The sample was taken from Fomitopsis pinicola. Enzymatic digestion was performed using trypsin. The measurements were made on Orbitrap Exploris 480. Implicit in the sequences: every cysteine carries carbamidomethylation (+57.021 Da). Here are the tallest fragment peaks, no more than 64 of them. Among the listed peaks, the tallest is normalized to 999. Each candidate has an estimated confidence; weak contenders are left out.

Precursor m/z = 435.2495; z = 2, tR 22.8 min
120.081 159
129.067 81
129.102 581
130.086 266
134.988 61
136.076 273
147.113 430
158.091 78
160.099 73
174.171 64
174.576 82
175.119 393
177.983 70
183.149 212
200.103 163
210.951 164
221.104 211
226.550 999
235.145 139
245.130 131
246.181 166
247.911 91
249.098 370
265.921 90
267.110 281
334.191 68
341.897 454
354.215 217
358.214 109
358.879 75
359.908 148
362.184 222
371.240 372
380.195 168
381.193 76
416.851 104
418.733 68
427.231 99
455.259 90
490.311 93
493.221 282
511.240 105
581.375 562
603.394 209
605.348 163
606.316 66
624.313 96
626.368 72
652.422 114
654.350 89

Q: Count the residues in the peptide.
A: 7 residues.

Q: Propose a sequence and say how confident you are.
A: EHIMLVK (very strong, 99%)

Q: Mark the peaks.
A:
| m/z | ion |
|---|---|
| 129.102 | y1-H2O |
| 130.086 | y1-NH3 |
| 147.113 | y1 |
| 246.181 | y2 |
| 249.098 | b2-H2O |
| 267.110 | b2 |
| 362.184 | b3-H2O |
| 380.195 | b3 |
| 490.311 | y4 |
| 493.221 | b4-H2O |
| 511.240 | b4 |
| 603.394 | y5 |
| 606.316 | b5-H2O |
| 624.313 | b5 |

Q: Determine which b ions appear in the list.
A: b2, b3, b4 and b5.

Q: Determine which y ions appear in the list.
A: y1, y2, y4 and y5.